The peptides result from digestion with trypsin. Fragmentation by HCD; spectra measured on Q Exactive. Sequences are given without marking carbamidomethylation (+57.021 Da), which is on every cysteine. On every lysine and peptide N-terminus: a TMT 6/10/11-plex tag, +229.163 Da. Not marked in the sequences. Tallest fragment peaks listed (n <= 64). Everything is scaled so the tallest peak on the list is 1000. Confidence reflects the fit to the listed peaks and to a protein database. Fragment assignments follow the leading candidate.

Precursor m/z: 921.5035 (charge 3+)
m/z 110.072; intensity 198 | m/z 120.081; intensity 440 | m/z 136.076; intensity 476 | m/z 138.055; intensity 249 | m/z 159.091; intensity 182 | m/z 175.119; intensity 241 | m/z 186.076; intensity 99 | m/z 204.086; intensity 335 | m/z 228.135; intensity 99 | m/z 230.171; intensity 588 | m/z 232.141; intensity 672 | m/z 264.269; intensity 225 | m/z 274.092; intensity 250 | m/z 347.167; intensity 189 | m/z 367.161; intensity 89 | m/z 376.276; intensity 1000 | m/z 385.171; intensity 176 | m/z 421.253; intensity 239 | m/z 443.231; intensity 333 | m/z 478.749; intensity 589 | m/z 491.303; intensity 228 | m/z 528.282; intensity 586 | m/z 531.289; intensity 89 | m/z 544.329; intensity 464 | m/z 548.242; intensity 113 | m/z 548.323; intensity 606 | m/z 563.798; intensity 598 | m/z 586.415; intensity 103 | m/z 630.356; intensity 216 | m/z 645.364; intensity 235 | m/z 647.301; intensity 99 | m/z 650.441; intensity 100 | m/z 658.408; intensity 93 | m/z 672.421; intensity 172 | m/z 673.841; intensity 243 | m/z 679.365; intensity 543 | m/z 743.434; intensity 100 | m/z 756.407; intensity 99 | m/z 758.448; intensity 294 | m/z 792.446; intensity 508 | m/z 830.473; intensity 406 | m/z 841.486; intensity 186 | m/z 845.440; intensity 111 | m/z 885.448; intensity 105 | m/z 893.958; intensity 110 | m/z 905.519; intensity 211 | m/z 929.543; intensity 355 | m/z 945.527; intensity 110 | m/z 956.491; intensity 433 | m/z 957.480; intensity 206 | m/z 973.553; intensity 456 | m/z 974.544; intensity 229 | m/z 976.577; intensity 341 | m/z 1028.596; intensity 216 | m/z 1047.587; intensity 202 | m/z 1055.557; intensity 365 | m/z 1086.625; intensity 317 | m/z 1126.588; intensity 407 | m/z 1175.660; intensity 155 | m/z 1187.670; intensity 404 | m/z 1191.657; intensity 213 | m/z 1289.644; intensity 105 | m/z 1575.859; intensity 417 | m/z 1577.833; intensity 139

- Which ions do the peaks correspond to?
  376.28 -> y1 | 491.30 -> y2 | 548.32 -> y3 | 679.37 -> y4 | 792.45 -> y5 | 905.52 -> y6 | 976.58 -> y7 | 1175.66 -> y9 | 544.33 -> b3 | 756.41 -> b5 | 885.45 -> b6 | 956.49 -> b7 | 1055.56 -> b8 | 1126.59 -> b9 | 1289.64 -> b10 | 531.29 -> y3-NH3 | 136.08 -> immonium Y | 230.17 -> tag ion

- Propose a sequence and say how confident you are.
  SINPDEAVAYGAAVQAAILMGDK
Confidence: 99%